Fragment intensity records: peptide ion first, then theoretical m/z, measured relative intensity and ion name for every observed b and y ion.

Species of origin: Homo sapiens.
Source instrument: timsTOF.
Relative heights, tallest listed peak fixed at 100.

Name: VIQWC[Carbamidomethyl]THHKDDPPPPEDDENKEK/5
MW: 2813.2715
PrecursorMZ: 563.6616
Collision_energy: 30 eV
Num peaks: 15
341.218 62 b3
404.250 32 y3
503.720 69 y8++
518.293 59 y4
552.246 60 y9++
600.773 100 y10++
647.336 34 y5
649.299 59 y11++
697.825 39 y12++
759.351 45 b12++
762.363 53 y6
877.390 15 y7
945.429 61 y16++
1006.432 62 y8
1103.485 64 y9

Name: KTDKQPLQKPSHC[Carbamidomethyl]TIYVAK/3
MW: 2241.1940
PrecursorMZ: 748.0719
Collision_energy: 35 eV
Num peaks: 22
345.177 83 b3
406.237 76 b7++
473.272 56 b4
480.282 45 y4
534.314 83 b9++
588.298 100 y10++
601.330 40 b5
652.345 48 y11++
694.886 63 b12++
821.443 59 y14++
825.425 17 b14++
885.472 54 y15++
939.526 43 b8
949.519 48 y16++
963.499 55 b16++
1013.033 74 b17++
1048.552 54 b18++
1057.557 61 y18++
1067.621 17 b9
1078.535 26 y9
1175.588 62 y10
1303.683 31 y11

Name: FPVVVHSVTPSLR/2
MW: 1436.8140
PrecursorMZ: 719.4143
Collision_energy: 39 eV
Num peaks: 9
344.197 53 b3
443.265 61 b4
542.334 44 b5
672.404 44 y6
759.436 100 y7
896.495 21 y8
995.563 8 y9
1193.700 45 y11
1290.753 53 y12

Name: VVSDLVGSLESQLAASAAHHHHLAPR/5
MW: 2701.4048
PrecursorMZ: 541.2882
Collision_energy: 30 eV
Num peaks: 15
272.172 35 y2
401.203 50 b4
456.293 26 y4
514.287 46 b5
538.286 17 y9++
593.352 25 y5
617.321 51 y11++
652.840 38 y12++
670.377 24 b7
688.358 100 y13++
730.411 10 y6
744.900 37 y14++
852.445 28 y16++
867.470 24 y7
1233.635 21 y11

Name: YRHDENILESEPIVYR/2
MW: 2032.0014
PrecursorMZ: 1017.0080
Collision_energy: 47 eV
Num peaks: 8
437.251 86 y3
572.258 99 b4
647.388 95 y5
815.343 97 b6
928.427 13 b7
992.505 100 y8
1041.511 31 b8
1257.586 17 b10

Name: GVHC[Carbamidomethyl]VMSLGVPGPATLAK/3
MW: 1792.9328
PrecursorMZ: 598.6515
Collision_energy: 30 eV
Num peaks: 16
377.727 47 y8++
432.282 32 y4
454.187 27 b4
503.319 34 y5
553.255 67 b5
600.372 38 y6
657.393 52 y7
684.296 34 b6
754.446 72 y8
771.328 51 b7
819.429 100 y16++
853.514 42 y9
884.412 11 b8
910.536 18 y10
941.433 62 b9
1040.502 22 b10

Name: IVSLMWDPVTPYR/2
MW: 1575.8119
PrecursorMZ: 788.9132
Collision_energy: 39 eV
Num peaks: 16
300.192 28 b3
413.276 15 b4
435.235 23 y3
536.283 29 y4
544.316 40 b5
635.351 22 y5
730.396 20 b6
732.404 100 y6
845.423 16 b7
847.431 39 y7
1033.510 92 y8
1142.591 17 b10
1164.551 24 y9
1277.635 41 y10
1364.667 23 y11
1463.735 15 y12

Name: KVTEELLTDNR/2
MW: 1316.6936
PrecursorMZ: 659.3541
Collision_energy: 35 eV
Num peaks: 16
289.162 49 y2
329.218 43 b3
404.189 31 y3
458.261 11 b4
505.237 100 y4
587.304 45 b5
618.321 88 y5
700.388 15 b6
731.405 25 y6
813.472 28 b7
860.447 75 y7
914.519 28 b8
989.490 24 y8
1029.546 4 b9
1090.537 33 y9
1189.606 22 y10

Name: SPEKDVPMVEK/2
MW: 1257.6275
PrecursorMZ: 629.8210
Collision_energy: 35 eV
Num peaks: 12
375.224 54 y3
506.264 33 y4
557.257 21 b5
603.317 100 y5
656.325 58 b6
753.378 41 b7
817.412 18 y7
884.418 46 b8
945.507 80 y8
983.487 29 b9
1074.550 65 y9
1112.529 89 b10

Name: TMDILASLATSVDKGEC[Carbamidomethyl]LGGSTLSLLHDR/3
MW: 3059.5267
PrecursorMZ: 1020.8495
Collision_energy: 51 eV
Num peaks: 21
290.146 38 y2
348.122 58 b3
427.205 56 y3
427.248 27 y7++
461.206 71 b4
540.289 49 y4
574.291 32 b5
645.328 82 b6
653.373 56 y5
732.360 52 b7
740.405 44 y6
871.946 100 y16++
954.537 42 y8
1022.510 96 y19++
1073.034 83 y20++
1108.552 21 y21++
1165.094 47 y22++
1208.610 59 y23++
1244.129 56 y24++
1300.671 55 y25++
1614.790 9 y15

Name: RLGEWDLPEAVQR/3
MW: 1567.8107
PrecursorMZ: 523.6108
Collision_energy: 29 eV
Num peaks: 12
327.214 17 b3
350.193 28 y6++
402.246 18 y3
435.727 40 b7++
456.257 20 b4
473.283 36 y4
602.326 17 y5
642.336 20 b5
699.378 100 y6
757.363 39 b6
812.462 22 y7
870.447 22 b7

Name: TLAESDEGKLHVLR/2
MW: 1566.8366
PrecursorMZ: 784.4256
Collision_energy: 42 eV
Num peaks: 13
288.203 59 y2
502.251 49 b5
524.330 91 y4
617.278 71 b6
637.414 47 y5
746.320 30 b7
822.531 64 y7
951.573 68 y8
1044.521 100 b10
1066.600 66 y9
1153.632 54 y10
1280.648 24 b12
1353.712 54 y12

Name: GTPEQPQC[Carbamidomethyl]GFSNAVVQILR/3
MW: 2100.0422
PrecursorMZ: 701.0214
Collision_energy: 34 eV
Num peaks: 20
288.203 50 y2
401.287 89 y3
500.301 71 y9++
513.230 47 b5
529.346 34 y4
628.414 91 y5
727.482 61 y6
738.342 24 b7
794.917 68 y14++
798.520 100 y7
898.372 15 b8
912.562 89 y8
955.394 12 b9
971.994 35 y17++
999.595 42 y9
1102.462 6 b10
1146.663 38 y10
1189.494 31 b11
1203.684 13 y11
1363.715 26 y12

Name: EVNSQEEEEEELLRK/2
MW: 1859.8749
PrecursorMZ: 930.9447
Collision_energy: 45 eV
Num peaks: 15
303.214 100 y2
343.161 66 b3
416.298 52 y3
430.193 51 b4
529.382 30 y4
558.252 82 b5
658.425 58 y5
687.294 71 b6
787.467 88 y6
916.510 34 y7
1045.552 58 y8
1074.422 22 b9
1174.595 47 y9
1303.638 26 y10
1518.728 41 y12